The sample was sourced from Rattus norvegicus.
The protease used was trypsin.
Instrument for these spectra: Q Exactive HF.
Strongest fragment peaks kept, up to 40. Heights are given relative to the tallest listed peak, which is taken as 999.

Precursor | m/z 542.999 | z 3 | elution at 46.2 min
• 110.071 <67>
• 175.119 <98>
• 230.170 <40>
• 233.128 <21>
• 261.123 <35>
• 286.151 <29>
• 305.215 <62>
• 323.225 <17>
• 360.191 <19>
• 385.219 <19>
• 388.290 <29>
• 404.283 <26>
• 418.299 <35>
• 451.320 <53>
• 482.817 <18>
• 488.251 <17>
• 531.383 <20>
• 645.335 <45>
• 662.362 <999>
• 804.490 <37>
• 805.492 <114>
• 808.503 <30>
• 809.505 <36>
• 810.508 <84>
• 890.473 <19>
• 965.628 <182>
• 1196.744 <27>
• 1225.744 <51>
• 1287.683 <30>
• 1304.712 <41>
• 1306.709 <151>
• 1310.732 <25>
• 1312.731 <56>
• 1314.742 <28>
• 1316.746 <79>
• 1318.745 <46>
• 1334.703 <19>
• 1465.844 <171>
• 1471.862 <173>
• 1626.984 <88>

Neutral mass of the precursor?
Subtract 1.00728 from the m/z and multiply the result by 3: 1625.975 Da.

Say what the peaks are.
y1 at 175.119 | internal PY-CO at 233.128 | internal PY at 261.123 | y2-NH3 at 286.151 | cleaved tag at 305.215 | internal PYV at 360.191 | y3-NH3 at 385.219 | internal PYVQ at 488.251 | y5-NH3 at 645.335 | y5 at 662.362 | y7 at 890.473 | b3 at 965.628 | b5 at 1225.744 | precursor at 1626.984

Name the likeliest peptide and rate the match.
[+304.2071]-K[+304.2071]LDPYVQR
Estimated confidence: almost certain

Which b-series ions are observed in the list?
b3 and b5.